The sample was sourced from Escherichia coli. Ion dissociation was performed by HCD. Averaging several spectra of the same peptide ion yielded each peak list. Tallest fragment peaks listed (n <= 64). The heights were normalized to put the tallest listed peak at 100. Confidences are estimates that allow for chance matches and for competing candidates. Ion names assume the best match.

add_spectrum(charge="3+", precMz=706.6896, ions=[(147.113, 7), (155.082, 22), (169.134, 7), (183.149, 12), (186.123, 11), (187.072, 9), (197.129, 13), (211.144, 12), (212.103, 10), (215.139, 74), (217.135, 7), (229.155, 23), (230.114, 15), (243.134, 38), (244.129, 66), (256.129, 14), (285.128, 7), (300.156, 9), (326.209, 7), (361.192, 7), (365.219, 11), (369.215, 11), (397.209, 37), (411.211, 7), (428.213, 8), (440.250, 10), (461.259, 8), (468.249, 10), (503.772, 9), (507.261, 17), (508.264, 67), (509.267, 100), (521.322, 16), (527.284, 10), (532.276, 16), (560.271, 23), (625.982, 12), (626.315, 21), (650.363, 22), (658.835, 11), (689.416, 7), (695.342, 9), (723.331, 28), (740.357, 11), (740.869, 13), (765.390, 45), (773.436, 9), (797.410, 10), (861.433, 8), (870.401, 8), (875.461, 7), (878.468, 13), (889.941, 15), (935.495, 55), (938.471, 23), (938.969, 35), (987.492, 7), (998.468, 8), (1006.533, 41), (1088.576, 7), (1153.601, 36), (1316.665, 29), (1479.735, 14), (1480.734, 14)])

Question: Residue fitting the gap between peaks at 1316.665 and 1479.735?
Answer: The match is tyrosine (Y): gap 163.070, residue mass 163.063.

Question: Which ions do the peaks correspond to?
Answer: y1 at 147.113 | internal-PG at 155.082 | internal-GE at 187.072 | a2 at 215.139 | b2 at 243.134 | internal-GEL at 300.156 | a4 at 369.215 | b4 at 397.209 | y8^2+ at 468.249 | y9^2+ at 503.772 | y4 at 521.322 | internal-PGELY at 560.271 | y16^3+ at 625.982 | y16^3+ 13C at 626.315 | y5 at 650.363 | y11^2+ at 658.835 | internal-PGELYY at 723.331 | y6 at 765.390 | y14^2+ at 861.433 | y7 at 878.468 | y15^2+ at 889.941 | y8 at 935.495 | y16^2+ at 938.471 | y16^2+ 13C at 938.969 | y9 at 1006.533 | y10 at 1153.601 | y11 at 1316.665 | y12 at 1479.735 | y12 13C at 1480.734

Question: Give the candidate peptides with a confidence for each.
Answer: LEPGELYYFAGIDEARFK
Assignment confidence: 0.99